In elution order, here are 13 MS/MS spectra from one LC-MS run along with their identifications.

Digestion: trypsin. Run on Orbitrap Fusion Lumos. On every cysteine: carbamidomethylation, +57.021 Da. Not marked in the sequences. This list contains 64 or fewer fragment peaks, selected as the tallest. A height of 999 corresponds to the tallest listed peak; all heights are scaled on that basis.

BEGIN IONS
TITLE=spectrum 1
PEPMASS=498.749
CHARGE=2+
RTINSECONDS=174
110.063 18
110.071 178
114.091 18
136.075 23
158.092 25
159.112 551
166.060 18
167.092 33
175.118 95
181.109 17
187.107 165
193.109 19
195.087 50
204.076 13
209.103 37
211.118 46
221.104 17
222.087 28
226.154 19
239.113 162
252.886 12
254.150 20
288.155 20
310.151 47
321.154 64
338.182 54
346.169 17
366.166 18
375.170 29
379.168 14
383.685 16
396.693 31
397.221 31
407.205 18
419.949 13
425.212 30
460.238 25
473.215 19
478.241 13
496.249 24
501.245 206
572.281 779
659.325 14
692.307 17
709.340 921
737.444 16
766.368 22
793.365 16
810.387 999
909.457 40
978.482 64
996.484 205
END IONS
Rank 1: SVTHAYYR (99%)
Peak identities: 110.07 [immonium H] | 136.08 [immonium Y] | 158.09 [y1-NH3] | 159.11 [a2] | 175.12 [y1] | 181.11 [internal-HA-CO] | 187.11 [b2] | 209.10 [internal-HA] | 211.12 [internal-TH-CO] | 221.10 [internal-TH-H2O] | 239.11 [internal-TH] | 288.16 [b3] | 310.15 [internal-THA] | 321.15 [y2-NH3] | 338.18 [y2] | 396.69 [y6-H2O++] | 397.22 [a4] | 407.21 [b4-H2O] | 425.21 [b4] | 473.22 [internal-THAY] | 478.24 [b5-H2O] | 496.25 [b5] | 501.25 [y3] | 572.28 [y4] | 692.31 [y5-NH3] | 709.34 [y5] | 793.37 [y6-NH3] | 810.39 [y6] | 909.46 [y7] | 996.48 [precursor]

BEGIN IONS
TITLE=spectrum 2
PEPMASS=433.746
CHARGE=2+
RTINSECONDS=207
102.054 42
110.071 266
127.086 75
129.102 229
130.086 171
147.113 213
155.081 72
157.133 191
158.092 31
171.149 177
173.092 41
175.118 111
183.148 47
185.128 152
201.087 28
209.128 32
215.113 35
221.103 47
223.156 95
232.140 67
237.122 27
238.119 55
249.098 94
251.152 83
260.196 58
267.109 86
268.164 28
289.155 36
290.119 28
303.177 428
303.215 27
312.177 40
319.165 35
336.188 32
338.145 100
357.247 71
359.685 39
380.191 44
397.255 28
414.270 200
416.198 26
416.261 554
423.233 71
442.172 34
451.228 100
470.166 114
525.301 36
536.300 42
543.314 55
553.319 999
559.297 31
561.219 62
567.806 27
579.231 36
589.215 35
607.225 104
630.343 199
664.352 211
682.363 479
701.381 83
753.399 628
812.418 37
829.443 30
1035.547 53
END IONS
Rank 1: IAEHIAGR (99%)
Peak identities: 102.05 [immonium E] | 110.07 [immonium H] | 157.13 [a2] | 158.09 [y1-NH3] | 173.09 [internal-AE-CO] | 175.12 [y1] | 185.13 [b2] | 201.09 [internal-AE] | 215.11 [y2-NH3] | 223.16 [internal-HI-CO] | 232.14 [y2] | 249.10 [internal-EH-H2O] | 251.15 [internal-HI] | 267.11 [internal-EH] | 303.18 [y3] | 338.15 [internal-AEH] | 380.19 [internal-EHI] | 416.26 [y4] | 423.23 [a4] | 451.23 [b4] | 553.32 [y5] | 664.35 [y6-H2O] | 682.36 [y6] | 753.40 [y7]

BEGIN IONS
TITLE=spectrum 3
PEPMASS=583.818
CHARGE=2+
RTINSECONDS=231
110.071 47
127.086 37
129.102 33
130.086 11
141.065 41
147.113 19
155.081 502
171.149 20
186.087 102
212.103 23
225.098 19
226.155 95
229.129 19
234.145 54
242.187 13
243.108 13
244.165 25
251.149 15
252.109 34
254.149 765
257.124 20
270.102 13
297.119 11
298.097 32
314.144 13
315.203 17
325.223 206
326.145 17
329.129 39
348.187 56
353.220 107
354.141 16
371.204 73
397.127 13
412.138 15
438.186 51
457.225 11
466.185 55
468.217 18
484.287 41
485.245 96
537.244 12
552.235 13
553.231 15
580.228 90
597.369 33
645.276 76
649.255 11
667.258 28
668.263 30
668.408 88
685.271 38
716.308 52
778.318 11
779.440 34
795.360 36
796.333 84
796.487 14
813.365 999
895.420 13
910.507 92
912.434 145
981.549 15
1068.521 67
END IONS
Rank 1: GGAANQALLHSK (90%)
Peak identities: 110.07 [immonium H] | 129.10 [y1-H2O] | 130.09 [y1-NH3] | 147.11 [y1] | 186.09 [b3] | 229.13 [a4] | 234.15 [y2] | 257.12 [b4] | 354.14 [b5-NH3] | 371.20 [y3] | 484.29 [y4] | 553.23 [b7-NH3] | 597.37 [y5] | 668.41 [y6] | 779.44 [y7-NH3] | 910.51 [y8] | 981.55 [y9]

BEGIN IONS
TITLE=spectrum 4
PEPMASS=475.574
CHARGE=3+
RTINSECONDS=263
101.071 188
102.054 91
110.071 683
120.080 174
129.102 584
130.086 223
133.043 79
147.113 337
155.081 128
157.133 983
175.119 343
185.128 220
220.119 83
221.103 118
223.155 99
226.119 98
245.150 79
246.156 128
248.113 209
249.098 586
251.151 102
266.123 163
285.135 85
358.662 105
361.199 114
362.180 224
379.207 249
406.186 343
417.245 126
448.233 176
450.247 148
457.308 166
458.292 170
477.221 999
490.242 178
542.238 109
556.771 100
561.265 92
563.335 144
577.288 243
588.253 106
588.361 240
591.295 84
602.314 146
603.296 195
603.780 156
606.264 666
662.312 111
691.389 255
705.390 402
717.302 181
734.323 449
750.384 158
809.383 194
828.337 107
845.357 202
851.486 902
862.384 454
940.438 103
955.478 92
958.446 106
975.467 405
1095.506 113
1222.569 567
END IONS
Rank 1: ALQHLQQEACAR (99%)
Peak identities: 101.07 [immonium Q] | 102.05 [immonium E] | 110.07 [immonium H] | 133.04 [immonium C(cam)] | 157.13 [a2] | 175.12 [y1] | 185.13 [b2] | 223.16 [internal-HL-CO] | 246.16 [y2] | 251.15 [internal-HL] | 266.12 [internal-QH] | 358.66 [y6-H2O++] | 379.21 [internal-LQH] | 406.19 [y3] | 450.25 [b4] | 477.22 [y4] | 556.77 [y9++] | 563.34 [b5] | 588.25 [y5-H2O] | 606.26 [y5] | 691.39 [b6] | 717.30 [y6-NH3] | 734.32 [y6] | 845.36 [y7-NH3] | 862.38 [y7] | 958.45 [y8-NH3] | 975.47 [y8] | 1095.51 [y9-NH3] | 1222.57 [y10-H2O]

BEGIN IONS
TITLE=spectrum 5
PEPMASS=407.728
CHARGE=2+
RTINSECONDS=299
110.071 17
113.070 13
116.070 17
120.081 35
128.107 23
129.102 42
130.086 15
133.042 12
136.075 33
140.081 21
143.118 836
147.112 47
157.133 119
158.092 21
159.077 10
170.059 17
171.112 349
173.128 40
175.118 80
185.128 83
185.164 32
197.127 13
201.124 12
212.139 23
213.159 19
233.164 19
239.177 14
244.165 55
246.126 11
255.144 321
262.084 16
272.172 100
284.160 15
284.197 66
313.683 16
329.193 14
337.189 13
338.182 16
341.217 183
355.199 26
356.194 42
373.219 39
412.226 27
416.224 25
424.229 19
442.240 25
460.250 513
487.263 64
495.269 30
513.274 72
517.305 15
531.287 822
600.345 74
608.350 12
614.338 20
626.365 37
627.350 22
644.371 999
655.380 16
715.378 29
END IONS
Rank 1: VTCLPPK (90%)
Peak identities: 129.10 [y1-H2O] | 130.09 [y1-NH3] | 133.04 [immonium C(cam)] | 147.11 [y1] | 173.13 [a2] | 201.12 [b2] | 244.17 [y2] | 341.22 [y3] | 715.38 [y6]

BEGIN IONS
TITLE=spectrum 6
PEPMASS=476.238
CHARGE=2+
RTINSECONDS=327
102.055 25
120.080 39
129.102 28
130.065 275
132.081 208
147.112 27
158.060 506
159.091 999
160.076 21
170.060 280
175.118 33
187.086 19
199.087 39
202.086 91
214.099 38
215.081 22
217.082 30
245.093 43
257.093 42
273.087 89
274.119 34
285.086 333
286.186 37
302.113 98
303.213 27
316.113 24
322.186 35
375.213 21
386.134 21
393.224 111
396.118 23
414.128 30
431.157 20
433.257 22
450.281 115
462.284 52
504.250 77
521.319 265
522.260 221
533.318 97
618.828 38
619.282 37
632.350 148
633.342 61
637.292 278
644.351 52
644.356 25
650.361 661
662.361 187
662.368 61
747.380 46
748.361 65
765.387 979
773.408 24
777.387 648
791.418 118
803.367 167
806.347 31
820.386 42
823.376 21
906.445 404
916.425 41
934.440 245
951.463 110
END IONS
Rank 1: WDEAFRK (99%)
Peak identities: 102.06 [immonium E] | 120.08 [immonium F] | 129.10 [y1-H2O] | 147.11 [y1] | 159.09 [immonium W] | 274.12 [a2] | 286.19 [y2-NH3] | 302.11 [b2] | 303.21 [y2] | 316.11 [internal-DEA] | 375.21 [internal-AFR] | 431.16 [b3] | 433.26 [y3-NH3] | 450.28 [y3] | 521.32 [y4] | 632.35 [y5-H2O] | 650.36 [y5] | 747.38 [y6-H2O] | 748.36 [y6-NH3] | 765.39 [y6] | 951.46 [precursor]

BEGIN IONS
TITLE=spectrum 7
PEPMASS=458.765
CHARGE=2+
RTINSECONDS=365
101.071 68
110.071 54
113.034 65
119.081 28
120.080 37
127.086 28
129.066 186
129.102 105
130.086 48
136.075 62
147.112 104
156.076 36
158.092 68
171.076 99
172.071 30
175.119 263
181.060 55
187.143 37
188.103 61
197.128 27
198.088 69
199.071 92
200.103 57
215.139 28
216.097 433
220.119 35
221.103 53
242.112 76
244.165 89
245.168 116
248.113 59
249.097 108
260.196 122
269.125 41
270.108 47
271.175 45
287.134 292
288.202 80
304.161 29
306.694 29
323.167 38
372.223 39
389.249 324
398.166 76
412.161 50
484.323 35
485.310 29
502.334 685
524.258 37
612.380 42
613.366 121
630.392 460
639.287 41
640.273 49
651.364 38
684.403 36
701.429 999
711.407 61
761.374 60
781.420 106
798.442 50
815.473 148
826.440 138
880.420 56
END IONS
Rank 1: TNAQLTIR (99%)
Peak identities: 101.07 [immonium Q] | 158.09 [y1-NH3] | 175.12 [y1] | 187.14 [internal-LT-CO] | 188.10 [a2] | 197.13 [internal-LT-H2O] | 198.09 [b2-H2O] | 199.07 [b2-NH3] | 200.10 [internal-AQ] | 215.14 [internal-LT] | 216.10 [b2] | 269.13 [b3-H2O] | 270.11 [b3-NH3] | 271.18 [y2-NH3] | 287.13 [b3] | 288.20 [y2] | 306.69 [y5-H2O++] | 372.22 [y3-NH3] | 389.25 [y3] | 398.17 [b4-NH3] | 484.32 [y4-H2O] | 485.31 [y4-NH3] | 502.33 [y4] | 612.38 [y5-H2O] | 613.37 [y5-NH3] | 630.39 [y5] | 684.40 [y6-NH3] | 701.43 [y6] | 798.44 [y7-NH3] | 815.47 [y7]

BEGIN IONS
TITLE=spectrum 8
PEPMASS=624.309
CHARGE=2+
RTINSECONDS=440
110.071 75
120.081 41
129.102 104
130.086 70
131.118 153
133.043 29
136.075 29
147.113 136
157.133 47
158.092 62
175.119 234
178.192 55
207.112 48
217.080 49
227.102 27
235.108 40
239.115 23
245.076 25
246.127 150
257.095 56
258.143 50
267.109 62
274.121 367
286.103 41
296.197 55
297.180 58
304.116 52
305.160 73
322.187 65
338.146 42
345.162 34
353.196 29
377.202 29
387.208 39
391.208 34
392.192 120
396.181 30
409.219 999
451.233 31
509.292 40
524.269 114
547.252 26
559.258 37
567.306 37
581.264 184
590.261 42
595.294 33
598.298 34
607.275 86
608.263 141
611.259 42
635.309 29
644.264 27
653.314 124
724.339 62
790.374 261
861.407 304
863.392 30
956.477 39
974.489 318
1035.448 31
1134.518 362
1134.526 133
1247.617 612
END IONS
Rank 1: ICLAHEFTEK (99%)
Peak identities: 110.07 [immonium H] | 120.08 [immonium F] | 129.10 [y1-H2O] | 130.09 [y1-NH3] | 133.04 [immonium C(cam)] | 147.11 [y1] | 246.13 [a2] | 258.14 [y2-H2O] | 274.12 [b2] | 322.19 [internal-LAH] | 338.15 [internal-AHE] | 377.20 [y3] | 387.21 [b3] | 524.27 [y4] | 559.26 [y9-NH3++] | 567.31 [a5] | 595.29 [b5] | 635.31 [y5-H2O] | 653.31 [y5] | 724.34 [b6] | 790.37 [y6] | 861.41 [y7] | 956.48 [y8-H2O] | 974.49 [y8] | 1134.53 [y9]

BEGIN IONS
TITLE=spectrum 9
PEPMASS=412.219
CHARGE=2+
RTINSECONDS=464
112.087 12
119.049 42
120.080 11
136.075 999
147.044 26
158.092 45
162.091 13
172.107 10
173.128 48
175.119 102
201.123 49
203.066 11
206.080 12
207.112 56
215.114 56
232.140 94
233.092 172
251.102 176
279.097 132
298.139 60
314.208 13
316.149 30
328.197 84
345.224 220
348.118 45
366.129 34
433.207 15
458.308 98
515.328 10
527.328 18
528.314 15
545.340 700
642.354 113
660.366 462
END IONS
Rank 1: YDSLLGR (99%)
Peak identities: 112.09 [immonium R-NH3] | 136.08 [immonium Y] | 158.09 [y1-NH3] | 173.13 [internal-SL-CO] | 175.12 [y1] | 201.12 [internal-SL] | 203.07 [internal-DS] | 215.11 [y2-NH3] | 232.14 [y2] | 251.10 [a2] | 279.10 [b2] | 298.14 [internal-DSL-H2O] | 314.21 [internal-SLL] | 316.15 [internal-DSL] | 328.20 [y3-NH3] | 345.22 [y3] | 348.12 [b3-H2O] | 366.13 [b3] | 458.31 [y4] | 527.33 [y5-H2O] | 528.31 [y5-NH3] | 545.34 [y5] | 642.35 [y6-H2O] | 660.37 [y6]

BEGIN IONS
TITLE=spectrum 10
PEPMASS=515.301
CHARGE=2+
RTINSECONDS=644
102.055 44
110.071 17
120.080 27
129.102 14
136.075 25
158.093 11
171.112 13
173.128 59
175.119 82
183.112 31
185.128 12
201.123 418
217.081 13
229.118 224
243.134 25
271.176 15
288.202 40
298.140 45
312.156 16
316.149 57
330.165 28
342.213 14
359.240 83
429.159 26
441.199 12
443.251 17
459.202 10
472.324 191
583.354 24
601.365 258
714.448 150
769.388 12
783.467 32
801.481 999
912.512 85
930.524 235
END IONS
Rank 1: VESLELAIR (99%)
Peak identities: 102.06 [immonium E] | 158.09 [y1-NH3] | 175.12 [y1] | 185.13 [internal-LA] | 201.12 [a2] | 217.08 [internal-ES] | 229.12 [b2] | 243.13 [internal-LE] | 271.18 [y2-NH3] | 288.20 [y2] | 298.14 [b3-H2O] | 312.16 [internal-ESL-H2O] | 316.15 [b3] | 330.17 [internal-ESL] | 342.21 [y3-NH3] | 359.24 [y3] | 443.25 [internal-SLEL] | 472.32 [y4] | 583.35 [y5-H2O] | 601.37 [y5] | 714.45 [y6] | 783.47 [y7-H2O] | 801.48 [y7] | 912.51 [y8-H2O] | 930.52 [y8]

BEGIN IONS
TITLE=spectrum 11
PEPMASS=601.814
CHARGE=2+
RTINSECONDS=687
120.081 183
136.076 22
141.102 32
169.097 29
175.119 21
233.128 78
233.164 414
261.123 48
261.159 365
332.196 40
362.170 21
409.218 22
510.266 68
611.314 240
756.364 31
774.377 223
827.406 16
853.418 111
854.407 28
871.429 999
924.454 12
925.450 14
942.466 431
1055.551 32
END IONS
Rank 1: FLAPYTTFSR (99%)
Peak identities: 120.08 [immonium F] | 136.08 [immonium Y] | 141.10 [internal-AP-CO] | 169.10 [internal-AP] | 175.12 [y1] | 233.13 [internal-PY-CO] | 233.16 [a2] | 261.12 [internal-PY] | 261.16 [b2] | 332.20 [b3] | 362.17 [internal-PYT] | 409.22 [y3] | 510.27 [y4] | 611.31 [y5] | 756.36 [y6-H2O] | 774.38 [y6] | 853.42 [y7-H2O] | 854.41 [y7-NH3] | 871.43 [y7] | 924.45 [y8-H2O] | 925.45 [y8-H2O isotope] | 942.47 [y8] | 1055.55 [y9]

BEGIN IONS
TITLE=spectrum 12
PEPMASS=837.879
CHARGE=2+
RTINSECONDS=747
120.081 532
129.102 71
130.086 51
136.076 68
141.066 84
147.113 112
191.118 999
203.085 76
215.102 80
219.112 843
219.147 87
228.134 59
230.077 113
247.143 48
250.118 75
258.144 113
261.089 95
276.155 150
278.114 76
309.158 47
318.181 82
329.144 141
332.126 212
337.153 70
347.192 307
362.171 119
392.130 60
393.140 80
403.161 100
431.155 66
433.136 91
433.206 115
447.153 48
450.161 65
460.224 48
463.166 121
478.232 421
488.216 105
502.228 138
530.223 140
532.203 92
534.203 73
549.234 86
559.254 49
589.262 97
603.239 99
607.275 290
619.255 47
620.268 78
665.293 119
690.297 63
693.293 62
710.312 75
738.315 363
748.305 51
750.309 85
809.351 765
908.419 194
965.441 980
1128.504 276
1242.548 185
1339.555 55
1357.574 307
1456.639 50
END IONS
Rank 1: AFVDNYGVAMEMAEK (99%)
Peak identities: 120.08 [immonium F] | 129.10 [y1-H2O] | 130.09 [y1-NH3] | 136.08 [immonium Y] | 147.11 [y1] | 191.12 [a2] | 203.09 [internal-AM] | 215.10 [internal-VD] | 219.11 [b2] | 219.15 [internal-FV-CO] | 228.13 [internal-GVA] | 230.08 [internal-DN] | 247.14 [internal-FV] | 250.12 [internal-NY-CO] | 258.14 [y2-H2O] | 261.09 [internal-ME] | 276.16 [y2] | 278.11 [internal-NY] | 318.18 [b3] | 329.14 [internal-VDN] | 332.13 [internal-AME] | 347.19 [y3] | 362.17 [internal-FVD] | 392.13 [internal-MEM] | 393.14 [internal-DNY] | 433.21 [b4] | 450.16 [internal-DNYG] | 460.22 [y4-H2O] | 463.17 [internal-AMEM] | 478.23 [y4] | 530.22 [b5-NH3] | 589.26 [y5-H2O] | 607.28 [y5] | 693.29 [b6-NH3] | 710.31 [b6] | 738.32 [y6] | 750.31 [b7-NH3] | 809.35 [y7] | 908.42 [y8] | 965.44 [y9] | 1128.50 [y10] | 1242.55 [y11] | 1339.56 [y12-H2O] | 1357.57 [y12] | 1456.64 [y13]

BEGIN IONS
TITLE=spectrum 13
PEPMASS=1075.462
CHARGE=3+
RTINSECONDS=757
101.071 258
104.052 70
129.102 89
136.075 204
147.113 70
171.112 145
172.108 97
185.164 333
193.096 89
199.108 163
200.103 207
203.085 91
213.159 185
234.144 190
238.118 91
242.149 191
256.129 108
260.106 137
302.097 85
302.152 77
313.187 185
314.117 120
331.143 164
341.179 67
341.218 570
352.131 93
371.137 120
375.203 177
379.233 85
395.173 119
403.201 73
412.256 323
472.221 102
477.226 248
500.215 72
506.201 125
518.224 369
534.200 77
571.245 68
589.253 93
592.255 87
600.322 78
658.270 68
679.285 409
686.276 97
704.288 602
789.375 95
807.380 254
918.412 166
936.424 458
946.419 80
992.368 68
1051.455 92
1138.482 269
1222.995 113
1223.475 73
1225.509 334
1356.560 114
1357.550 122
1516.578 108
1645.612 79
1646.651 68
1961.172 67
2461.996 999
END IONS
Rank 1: VLQAMGYPTGFDADIECMSSDEKSDNESK (99%)
Peak identities: 101.07 [immonium Q] | 104.05 [immonium M] | 129.10 [y1-H2O] | 136.08 [immonium Y] | 147.11 [y1] | 171.11 [internal-PT-CO] | 172.11 [internal-QA-CO] | 185.16 [a2] | 199.11 [internal-PT] | 200.10 [internal-QA] | 203.09 [internal-AM] | 213.16 [b2] | 234.14 [y2] | 238.12 [internal-PTG-H2O] | 242.15 [internal-LQ] | 256.13 [internal-PTG] | 260.11 [internal-AMG] | 302.10 [internal-DAD] | 313.19 [internal-LQA] | 331.14 [y6-H2O++] | 341.22 [b3] | 352.13 [internal-MGY] | 412.26 [b4] | 477.23 [y4] | 518.22 [internal-PTGFD] | 534.20 [internal-IECM] | 592.26 [y5] | 600.32 [b6] | 679.29 [y6] | 789.38 [y7-H2O] | 807.38 [y7] | 918.41 [y8-H2O] | 936.42 [y8] | 1051.46 [y9] | 1138.48 [y10] | 1223.00 [y22-NH3++] | 1225.51 [y11] | 1356.56 [y12] | 1516.58 [y13] | 1645.61 [y14] | 2462.00 [y22]